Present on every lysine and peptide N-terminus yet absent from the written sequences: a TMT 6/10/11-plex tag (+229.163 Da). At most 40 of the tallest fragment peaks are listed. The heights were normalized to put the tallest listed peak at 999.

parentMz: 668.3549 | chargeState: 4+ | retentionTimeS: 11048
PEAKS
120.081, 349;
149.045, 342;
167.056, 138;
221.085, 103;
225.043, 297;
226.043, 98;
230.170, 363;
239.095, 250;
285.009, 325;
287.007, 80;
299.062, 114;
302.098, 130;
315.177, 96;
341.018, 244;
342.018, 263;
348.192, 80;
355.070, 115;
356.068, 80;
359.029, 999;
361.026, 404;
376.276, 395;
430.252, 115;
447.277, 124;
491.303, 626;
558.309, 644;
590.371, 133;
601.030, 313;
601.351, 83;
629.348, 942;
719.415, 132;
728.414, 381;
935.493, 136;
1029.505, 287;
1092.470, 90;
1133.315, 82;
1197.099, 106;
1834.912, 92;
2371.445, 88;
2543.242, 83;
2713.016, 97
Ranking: {"EAQAVADDVFSLFISEEVDK": "high"}
Precursor error: +2.4 ppm; Matched intensity: 49%; Backbone bonds with an ion: 10 of 19; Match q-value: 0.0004; Measured neutral mass: 2669.390 Da; Residues whose order the peaks leave open: E1-A2, A6-D8, V9-I14, S15-E16
Labelled peaks:
imm(F) 120.081
whole tag 230.170
internal-ADD 302.098
internal-FSL 348.192
y(1) 376.276
b(2) 430.252
y(2) 491.303
b(3) 558.309
y(3) 590.371
a(4) 601.351
b(4) 629.348
y(4) 719.415
b(5) 728.414
y(6) 935.493
b(8) 1029.505

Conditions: This one is from Arabidopsis thaliana. Experimental condition: material: leaf thylakoid membrane; extract: phosphopeptides (Fe3+-NTA IMAC enrichment); fraction: 03. The peptides come from proteins digested with trypsin. The peptides were measured on Q Exactive.